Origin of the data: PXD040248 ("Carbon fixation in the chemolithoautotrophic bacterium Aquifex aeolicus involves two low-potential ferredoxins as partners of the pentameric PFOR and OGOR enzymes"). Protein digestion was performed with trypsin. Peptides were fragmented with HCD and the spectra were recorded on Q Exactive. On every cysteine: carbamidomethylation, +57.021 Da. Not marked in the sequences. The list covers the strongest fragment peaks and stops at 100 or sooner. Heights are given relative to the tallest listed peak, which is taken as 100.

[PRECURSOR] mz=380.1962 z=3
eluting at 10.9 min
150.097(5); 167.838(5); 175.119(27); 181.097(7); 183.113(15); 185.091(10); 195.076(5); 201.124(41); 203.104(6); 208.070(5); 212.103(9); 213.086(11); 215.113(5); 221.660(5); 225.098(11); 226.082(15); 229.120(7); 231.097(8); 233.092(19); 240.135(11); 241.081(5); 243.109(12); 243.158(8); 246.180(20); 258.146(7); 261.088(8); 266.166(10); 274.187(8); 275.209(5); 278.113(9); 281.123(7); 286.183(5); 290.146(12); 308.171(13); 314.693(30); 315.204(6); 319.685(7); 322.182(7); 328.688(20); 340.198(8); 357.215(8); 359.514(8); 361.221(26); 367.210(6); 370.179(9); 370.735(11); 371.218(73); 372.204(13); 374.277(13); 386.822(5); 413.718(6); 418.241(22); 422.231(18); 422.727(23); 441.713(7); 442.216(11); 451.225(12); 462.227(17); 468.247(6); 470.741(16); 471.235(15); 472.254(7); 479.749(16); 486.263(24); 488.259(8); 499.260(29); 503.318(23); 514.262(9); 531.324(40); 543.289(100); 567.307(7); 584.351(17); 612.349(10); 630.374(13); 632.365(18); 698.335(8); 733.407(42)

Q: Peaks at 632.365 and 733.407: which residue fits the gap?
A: The gap comes to 101.042. The residue that fits is threonine (T), residue mass 101.048.

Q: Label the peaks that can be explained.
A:
m/z 243.158: y4-H2O^2
m/z 246.180: y2
m/z 261.088: b2-NH3
m/z 278.113: b2
m/z 308.171: y5-NH3^2
m/z 367.210: y6^2
m/z 374.277: y3
m/z 422.231: y7-H2O^2
m/z 422.727: y7-NH3^2
m/z 479.749: y8-NH3^2
m/z 488.259: y8^2
m/z 503.318: y4
m/z 632.365: y5
m/z 733.407: y6

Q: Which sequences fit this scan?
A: YNQTEEKVK, 99%

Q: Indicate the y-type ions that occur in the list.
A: y2, y3, y4, y5, y6 and y8.